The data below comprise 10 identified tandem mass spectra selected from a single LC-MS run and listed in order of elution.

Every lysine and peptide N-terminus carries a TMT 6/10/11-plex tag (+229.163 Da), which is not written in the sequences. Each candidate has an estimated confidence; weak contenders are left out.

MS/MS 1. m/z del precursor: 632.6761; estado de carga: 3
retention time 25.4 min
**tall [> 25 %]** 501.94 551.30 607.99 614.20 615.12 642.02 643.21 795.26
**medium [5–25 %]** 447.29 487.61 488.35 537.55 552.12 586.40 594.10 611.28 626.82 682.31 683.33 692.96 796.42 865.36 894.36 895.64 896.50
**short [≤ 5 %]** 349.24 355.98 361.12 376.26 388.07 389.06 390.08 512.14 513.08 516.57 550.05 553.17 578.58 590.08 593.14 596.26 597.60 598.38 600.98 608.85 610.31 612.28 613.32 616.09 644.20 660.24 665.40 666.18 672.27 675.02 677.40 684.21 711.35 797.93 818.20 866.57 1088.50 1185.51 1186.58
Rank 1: ASPEPPGHVLAVYSSR
ID confidence: 99%
Theoretical neutral mass: 1895.0104 Da | Backbone bonds with an ion: 11 of 15
Peak annotations: 349.24 [y_3]; 388.07 [b_2]; 501.94 [b_8^2]; 512.14 [y_4]; 551.30 [b_9^2]; 594.10 [y_5-NH3]; 596.26 [b_4-H2O]; 607.99 [b_10^2]; 611.28 [y_5]; 612.28 [y_5 iso1]; 614.20 [b_4]; 626.82 [precursor-H2O^3]; 642.02 [y_12^2]; 682.31 [y_6]; 683.33 [y_6 iso1]; 692.96 [b_12^2]; 711.35 [b_5]; 795.26 [y_7]; 796.42 [y_7 iso1]; 865.36 [b_7]; 894.36 [y_8]; 1088.50 [y_10]; 1185.51 [y_11]

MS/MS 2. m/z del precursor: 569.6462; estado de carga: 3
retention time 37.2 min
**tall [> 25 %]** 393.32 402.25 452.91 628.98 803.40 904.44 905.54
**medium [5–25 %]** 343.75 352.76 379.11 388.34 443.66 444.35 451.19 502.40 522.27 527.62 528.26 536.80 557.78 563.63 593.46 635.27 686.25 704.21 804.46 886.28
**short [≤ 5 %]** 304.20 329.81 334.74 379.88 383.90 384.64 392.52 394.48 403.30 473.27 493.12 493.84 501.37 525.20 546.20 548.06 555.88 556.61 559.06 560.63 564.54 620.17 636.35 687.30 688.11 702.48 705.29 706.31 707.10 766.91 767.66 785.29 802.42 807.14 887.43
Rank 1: TSQGTVPTALAFER
ID confidence: 99%
Theoretical neutral mass: 1705.9202 Da | Backbone bonds with an ion: 7 of 13
Peak annotations: 304.20 [y_2]; 402.25 [b_6^2]; 443.66 [y_8-H2O^2]; 451.19 [y_3]; 452.91 [y_8^2]; 502.40 [y_9^2]; 522.27 [y_4]; 536.80 [b_9^2]; 563.63 [precursor-H2O^3]; 593.46 [b_10^2]; 628.98 [b_11^2]; 635.27 [y_5]; 686.25 [b_5-H2O]; 702.48 [b_12^2]; 704.21 [b_5]; 705.29 [b_5 iso1]; 706.31 [y_6]; 803.40 [b_6]; 804.46 [b_6 iso1]; 904.44 [y_8]; 905.54 [y_8 iso1]

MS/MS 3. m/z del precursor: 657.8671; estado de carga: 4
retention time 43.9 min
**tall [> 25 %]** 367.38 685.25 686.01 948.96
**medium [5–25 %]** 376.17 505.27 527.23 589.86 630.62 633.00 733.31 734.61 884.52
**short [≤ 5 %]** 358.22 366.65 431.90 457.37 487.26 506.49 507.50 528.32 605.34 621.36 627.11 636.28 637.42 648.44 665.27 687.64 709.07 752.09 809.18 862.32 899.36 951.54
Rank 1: LETNPDIKPSNVEPMEK
ID confidence: 99%
Theoretical neutral mass: 2627.4449 Da | Backbone bonds with an ion: 6 of 16
Peak annotations: 367.38 [y_4^2]; 376.17 [y_1]; 505.27 [y_2]; 636.28 [y_3]; 637.42 [y_3 iso1]; 685.25 [b_8^2]; 733.31 [y_4]; 899.36 [b_6]; 948.96 [b_13^2]

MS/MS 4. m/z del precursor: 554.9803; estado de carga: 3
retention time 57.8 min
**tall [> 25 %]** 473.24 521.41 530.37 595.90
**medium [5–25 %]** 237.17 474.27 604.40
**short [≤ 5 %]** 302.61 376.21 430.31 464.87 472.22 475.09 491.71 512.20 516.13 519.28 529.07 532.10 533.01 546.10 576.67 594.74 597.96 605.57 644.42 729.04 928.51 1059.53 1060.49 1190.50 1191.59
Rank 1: QEQLMSLMPK
ID confidence: 90%
Theoretical neutral mass: 1661.9250 Da | Backbone bonds with an ion: 3 of 9
Peak annotations: 237.17 [y_2^2]; 302.61 [y_3^2]; 376.21 [y_1]; 464.87 [b_6-H2O^2]; 473.24 [y_2]; 474.27 [y_2 iso1]; 521.41 [b_7-H2O^2]; 530.37 [b_7^2]; 595.90 [b_8^2]; 604.40 [y_3]; 605.57 [y_3 iso1]; 928.51 [b_6-H2O]; 1059.53 [b_7]; 1060.49 [b_7 iso1]

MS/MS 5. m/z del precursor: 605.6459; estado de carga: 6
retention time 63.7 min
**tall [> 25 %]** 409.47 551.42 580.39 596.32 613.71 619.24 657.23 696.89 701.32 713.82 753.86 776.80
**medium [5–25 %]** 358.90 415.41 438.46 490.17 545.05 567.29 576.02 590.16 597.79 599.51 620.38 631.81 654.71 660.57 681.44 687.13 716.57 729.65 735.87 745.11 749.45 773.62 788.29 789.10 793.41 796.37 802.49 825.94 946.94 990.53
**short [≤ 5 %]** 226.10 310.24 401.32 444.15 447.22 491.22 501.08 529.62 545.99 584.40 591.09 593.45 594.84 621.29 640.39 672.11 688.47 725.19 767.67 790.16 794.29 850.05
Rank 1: EMEPLGWIHTQPNESPQLSPQDVTTHAK
ID confidence: 99%
Theoretical neutral mass: 3627.8397 Da | Backbone bonds with an ion: 8 of 27
Peak annotations: 415.41 [b_5^2]; 447.22 [y_2]; 490.17 [b_2]; 491.22 [b_2 iso1]; 567.29 [y_3-NH3]; 584.40 [y_3]; 613.71 [y_9^2]; 619.24 [b_3]; 620.38 [b_3 iso1]; 657.23 [y_10^2]; 946.94 [b_14^2]

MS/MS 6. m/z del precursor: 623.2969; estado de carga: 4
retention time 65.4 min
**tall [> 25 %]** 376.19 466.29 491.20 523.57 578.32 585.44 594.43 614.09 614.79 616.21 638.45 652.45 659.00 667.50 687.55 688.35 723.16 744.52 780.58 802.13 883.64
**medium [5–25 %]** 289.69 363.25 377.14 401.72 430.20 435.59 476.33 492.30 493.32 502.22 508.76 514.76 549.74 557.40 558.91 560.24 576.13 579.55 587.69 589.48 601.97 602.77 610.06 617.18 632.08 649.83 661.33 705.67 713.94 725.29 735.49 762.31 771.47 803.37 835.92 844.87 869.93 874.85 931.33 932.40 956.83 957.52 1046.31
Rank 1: AEGEWEDQEALDYFSDK
ID confidence: 99%
Theoretical neutral mass: 2489.1640 Da | Backbone bonds with an ion: 13 of 16
Peak annotations: 289.69 [y_3^2]; 363.25 [y_4^2]; 376.19 [y_1]; 377.14 [y_1 iso1]; 430.20 [b_2]; 491.20 [y_2]; 492.30 [y_2 iso1]; 502.22 [y_6^2]; 558.91 [y_7^2]; 560.24 [y_3-H2O]; 578.32 [y_3]; 587.69 [b_8^2]; 594.43 [y_8^2]; 616.21 [b_4]; 617.18 [b_4 iso1]; 652.45 [b_9^2]; 659.00 [y_9^2]; 687.55 [b_10^2]; 713.94 [y_10-H2O^2]; 725.29 [y_4]; 735.49 [b_11-H2O^2]; 744.52 [b_11^2]; 771.47 [y_11-H2O^2]; 780.58 [y_11^2]; 835.92 [y_12-H2O^2]; 844.87 [y_12^2]; 883.64 [b_13^2]; 931.33 [b_6]; 932.40 [b_6 iso1]; 956.83 [b_14^2]; 1046.31 [b_7]

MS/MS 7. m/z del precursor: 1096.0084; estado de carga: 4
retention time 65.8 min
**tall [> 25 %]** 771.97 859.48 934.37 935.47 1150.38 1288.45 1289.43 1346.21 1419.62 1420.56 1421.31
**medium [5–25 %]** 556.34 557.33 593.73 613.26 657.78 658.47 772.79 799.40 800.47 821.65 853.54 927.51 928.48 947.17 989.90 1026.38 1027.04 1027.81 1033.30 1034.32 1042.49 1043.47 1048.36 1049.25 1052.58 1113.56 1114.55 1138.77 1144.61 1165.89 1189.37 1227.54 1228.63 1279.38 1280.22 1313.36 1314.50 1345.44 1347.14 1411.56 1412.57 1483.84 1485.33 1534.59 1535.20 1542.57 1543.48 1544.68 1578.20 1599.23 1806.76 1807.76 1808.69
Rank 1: NVLGWQDANSTEFDPTTSHPVVVDMPEHNPGQMGGTMR
ID confidence: 99%
Theoretical neutral mass: 4380.0201 Da | Backbone bonds with an ion: 20 of 37
Peak annotations: 556.34 [b_3]; 557.33 [b_3 iso1]; 593.73 [y_11^2]; 613.26 [b_4]; 657.78 [y_12^2 or b_10^2]; 771.97 [y_14^2]; 799.40 [b_5]; 800.47 [b_5 iso1]; 859.48 [y_24^3]; 927.51 [b_6]; 928.48 [b_6 iso1]; 934.37 [y_9]; 935.47 [y_9 iso1]; 1026.38 [y_19^2]; 1042.49 [b_7]; 1048.36 [y_10]; 1113.56 [b_8]; 1114.55 [b_8 iso1]; 1138.77 [y_21^2]; 1165.89 [b_19^2]; 1227.54 [b_9]; 1228.63 [b_9 iso1]; 1288.45 [y_24^2]; 1313.36 [b_22^2]; 1314.50 [y_12]; 1345.44 [y_25^2]; 1411.56 [y_13]; 1412.57 [y_13 iso1]; 1419.62 [y_26^2]; 1483.84 [y_27^2]; 1534.59 [y_28^2 or b_26^2]; 1542.57 [y_14]; 1543.48 [y_14 iso1]; 1544.68 [b_12]; 1578.20 [y_29^2]; 1599.23 [b_27^2]; 1806.76 [b_14]; 1807.76 [b_14 iso1]

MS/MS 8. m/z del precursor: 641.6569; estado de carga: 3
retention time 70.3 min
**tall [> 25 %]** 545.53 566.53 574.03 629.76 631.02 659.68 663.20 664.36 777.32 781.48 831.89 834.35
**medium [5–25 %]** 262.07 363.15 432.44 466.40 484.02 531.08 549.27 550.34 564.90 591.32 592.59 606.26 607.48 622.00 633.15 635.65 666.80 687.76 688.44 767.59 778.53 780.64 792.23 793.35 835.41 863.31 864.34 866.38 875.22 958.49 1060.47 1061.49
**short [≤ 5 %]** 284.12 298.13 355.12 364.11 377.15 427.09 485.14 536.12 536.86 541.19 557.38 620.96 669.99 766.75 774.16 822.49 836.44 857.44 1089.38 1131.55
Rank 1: FTLWGPEAEGGWTSR
ID confidence: 99%
Theoretical neutral mass: 1921.9526 Da | Backbone bonds with an ion: 11 of 14
Peak annotations: 262.07 [y_2]; 363.15 [y_3]; 364.11 [y_3 iso1]; 377.15 [b_1]; 531.08 [b_7^2 or y_4-H2O]; 545.53 [y_10^2]; 549.27 [y_4]; 557.38 [b_8-H2O^2]; 566.53 [b_8^2]; 574.03 [y_11^2]; 591.32 [b_3]; 606.26 [y_5]; 631.02 [b_9^2]; 635.65 [precursor-H2O^3]; 659.68 [b_10^2]; 663.20 [y_6]; 664.36 [y_6 iso1]; 666.80 [y_12^2]; 687.76 [b_11^2]; 777.32 [b_4]; 780.64 [b_12^2]; 792.23 [y_7]; 822.49 [b_13-H2O^2]; 831.89 [b_13^2]; 834.35 [b_5]; 835.41 [b_5 iso1]; 863.31 [y_8]; 866.38 [b_14-H2O^2 or b_14-NH3^2]; 1060.47 [b_7]; 1089.38 [y_10]; 1131.55 [b_8]

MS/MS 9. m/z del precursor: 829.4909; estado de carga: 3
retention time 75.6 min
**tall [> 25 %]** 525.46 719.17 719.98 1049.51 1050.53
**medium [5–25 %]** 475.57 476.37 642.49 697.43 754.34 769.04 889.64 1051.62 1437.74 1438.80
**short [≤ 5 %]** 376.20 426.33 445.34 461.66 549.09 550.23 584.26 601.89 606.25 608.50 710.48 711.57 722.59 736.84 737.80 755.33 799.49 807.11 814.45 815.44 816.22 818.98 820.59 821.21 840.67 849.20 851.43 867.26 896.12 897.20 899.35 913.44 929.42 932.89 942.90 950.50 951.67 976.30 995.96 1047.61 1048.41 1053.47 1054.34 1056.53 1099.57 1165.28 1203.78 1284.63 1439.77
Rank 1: GSPLLGPVVPGPSPIPSVTEK
ID confidence: 99%
Theoretical neutral mass: 2485.4562 Da | Backbone bonds with an ion: 10 of 20
Peak annotations: 376.20 [y_1]; 445.34 [y_6^2]; 525.46 [b_9^2]; 584.26 [b_4]; 697.43 [b_5]; 710.48 [y_12-H2O^2]; 719.17 [y_12^2]; 754.34 [b_6]; 755.33 [b_6 iso1]; 769.04 [y_13^2]; 799.49 [b_15^2]; 851.43 [b_7]; 889.64 [y_6]; 950.50 [b_8]; 1049.51 [b_9]; 1050.53 [b_9 iso1]; 1099.57 [y_8]; 1203.78 [b_11]; 1437.74 [y_12]; 1438.80 [y_12 iso1]

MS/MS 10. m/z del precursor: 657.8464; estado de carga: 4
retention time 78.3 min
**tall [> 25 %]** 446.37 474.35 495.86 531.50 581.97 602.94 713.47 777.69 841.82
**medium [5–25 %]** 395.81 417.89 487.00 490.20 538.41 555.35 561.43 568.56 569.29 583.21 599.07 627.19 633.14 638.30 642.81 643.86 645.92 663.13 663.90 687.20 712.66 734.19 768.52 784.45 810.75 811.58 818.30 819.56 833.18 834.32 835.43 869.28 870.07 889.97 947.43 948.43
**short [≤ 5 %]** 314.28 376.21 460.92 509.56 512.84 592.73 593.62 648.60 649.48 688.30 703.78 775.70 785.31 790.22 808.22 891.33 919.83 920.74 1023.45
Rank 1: SSGPEFLQEVYTAVTYHNK
ID confidence: 99%
Theoretical neutral mass: 2627.3637 Da | Backbone bonds with an ion: 12 of 18
Peak annotations: 417.89 [b_6^2]; 446.37 [y_5^2]; 474.35 [b_7^2]; 490.20 [y_2]; 495.86 [y_6^2]; 531.50 [y_7^2]; 538.41 [b_8^2]; 561.43 [y_12^3]; 581.97 [y_8^2]; 602.94 [b_9^2]; 627.19 [y_3]; 687.20 [b_5]; 688.30 [b_5 iso1]; 712.66 [y_10^2]; 734.19 [b_11^2]; 777.69 [y_11^2]; 784.45 [b_12^2]; 790.22 [y_4]; 810.75 [b_13-H2O^2]; 834.32 [b_6]; 835.43 [b_6 iso1]; 841.82 [y_12^2]; 869.28 [b_14^2]; 891.33 [y_5]; 947.43 [b_7]; 948.43 [b_7 iso1]

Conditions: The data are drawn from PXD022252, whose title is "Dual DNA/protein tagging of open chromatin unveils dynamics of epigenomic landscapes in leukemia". The sample material stems from Homo sapiens. Conditions of this sample: material: nuclear lysate; extract: streptavidin enrichment of biotin-tagged chromatin proteins. Proteins were proteolysed with trypsin. Instrument used: LTQ Orbitrap. Fragmentation used: CID. Fragments were measured at unit resolution, so match them within 0.5 m/z.